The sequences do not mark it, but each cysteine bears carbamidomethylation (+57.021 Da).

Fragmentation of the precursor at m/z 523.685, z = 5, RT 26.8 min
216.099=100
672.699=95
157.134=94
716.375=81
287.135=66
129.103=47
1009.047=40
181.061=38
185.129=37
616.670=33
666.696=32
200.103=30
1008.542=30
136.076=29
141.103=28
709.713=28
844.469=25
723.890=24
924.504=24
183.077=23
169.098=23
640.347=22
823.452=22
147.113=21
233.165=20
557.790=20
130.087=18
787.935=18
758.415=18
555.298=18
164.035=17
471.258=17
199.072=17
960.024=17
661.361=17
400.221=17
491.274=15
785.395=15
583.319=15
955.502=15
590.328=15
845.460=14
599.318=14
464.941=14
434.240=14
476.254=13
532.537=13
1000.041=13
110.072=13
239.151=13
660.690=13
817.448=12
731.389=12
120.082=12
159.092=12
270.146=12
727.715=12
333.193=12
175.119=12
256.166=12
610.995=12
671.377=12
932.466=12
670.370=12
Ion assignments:
m/z 147.113: y1
m/z 333.193: y2
m/z 434.240: y3
m/z 716.375: y6
m/z 844.469: y7
m/z 555.298: y9²⁺
m/z 723.890: y12²⁺
m/z 787.935: y13²⁺
m/z 823.452: y14²⁺
m/z 924.504: y16²⁺
m/z 616.670: y16³⁺
m/z 960.024: y17²⁺
m/z 640.347: y17³⁺
m/z 1008.542: y18²⁺
m/z 672.699: y18³⁺
m/z 216.099: b2
m/z 287.135: b3
m/z 400.221: b4
m/z 471.258: b5
m/z 599.318: b6
m/z 129.103: y1-H2O
m/z 130.087: y1-NH3
m/z 955.502: y8-NH3
m/z 1000.041: y18-NH3²⁺
m/z 199.072: b2-NH3
m/z 141.103: PA-CO internal
m/z 157.134: AI-CO internal
m/z 169.098: PA internal
m/z 185.129: AI internal
m/z 200.103: QA internal
m/z 256.166: AIA internal
m/z 270.146: PAT internal
m/z 491.274: HQKP internal
m/z 110.072: H immonium
m/z 159.092: W immonium
m/z 1009.047: y18²⁺ iso1
Peptide: SQAIAQPATTAKSHLHQKPGQTWK
Chance of being right: 99%
Chemical formula: C115H184N36O34 | Calculated monoisotopic mass: 2613.3776 Da | Cleavages seen: 16 of 23 | Organism: Homo sapiens | Observed mass: 2613.389 Da | Order not fixed by the main ion series: S1-Q2, S13-L15, H16-Q17, P19-Q21

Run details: Organism: Homo sapiens. The enzyme used for digestion was trypsin. Which fragmentation method? HCD.